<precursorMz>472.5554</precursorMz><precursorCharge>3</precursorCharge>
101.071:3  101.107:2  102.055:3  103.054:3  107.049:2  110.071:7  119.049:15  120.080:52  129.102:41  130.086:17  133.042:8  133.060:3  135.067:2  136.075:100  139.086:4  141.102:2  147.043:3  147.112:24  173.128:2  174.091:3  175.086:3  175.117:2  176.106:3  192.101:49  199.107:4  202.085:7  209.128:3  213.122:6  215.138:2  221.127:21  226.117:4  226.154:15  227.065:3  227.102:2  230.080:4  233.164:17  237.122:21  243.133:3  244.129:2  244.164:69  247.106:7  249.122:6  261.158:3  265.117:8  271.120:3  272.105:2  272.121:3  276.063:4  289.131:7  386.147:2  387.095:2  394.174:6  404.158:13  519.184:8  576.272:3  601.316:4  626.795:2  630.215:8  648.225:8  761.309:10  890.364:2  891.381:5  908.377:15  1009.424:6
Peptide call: YTFIEDC[Carbamidomethyl]KDPK
ID confidence: near certain, 99%
Competing matches: none in contention
PTMs: carbamidomethylation on C7; Explained intensity: 70%; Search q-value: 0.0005; From protein: BMA-CCT-6, isoform a (bma-cct-6, A0A0K0IYN9); Taxon: Brugia malayi; Order not fixed by the main ion series: F3-I4, E5-D9
Peak annotations: imm K (101.107); imm E (102.055); imm F (120.080); y1-H2O (129.102); y1-NH3 (130.086); imm C(cam) (133.042); imm Y (136.075); y1 (147.112); internal-IE-CO (215.138); internal-TF-CO (221.127); y2-H2O (226.154); internal-FI-CO (233.164); a2 (237.122); internal-IE (243.133); internal-KD (244.129); y2 (244.164); b2-H2O (247.106); internal-TF (249.122); internal-FI (261.158); b2 (265.117); internal-DC[Carbamidomethyl] (276.063); internal-C[Carbamidomethyl]K (289.131); b3-H2O (394.174); internal-DC[Carbamidomethyl]K (404.158); internal-DC[Carbamidomethyl]KD (519.184); y9++ (576.272); y10++ (626.795); y7 (891.381)

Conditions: Sample from Brugia malayi. Sample conditions: material: microfilariae; time: microfilariae; treatment: PNGase F deglycosylation in 18O water; extract: total tryptic peptides (no enrichment). The sample was digested using trypsin. MS/MS on Q Exactive, fragmentation by HCD.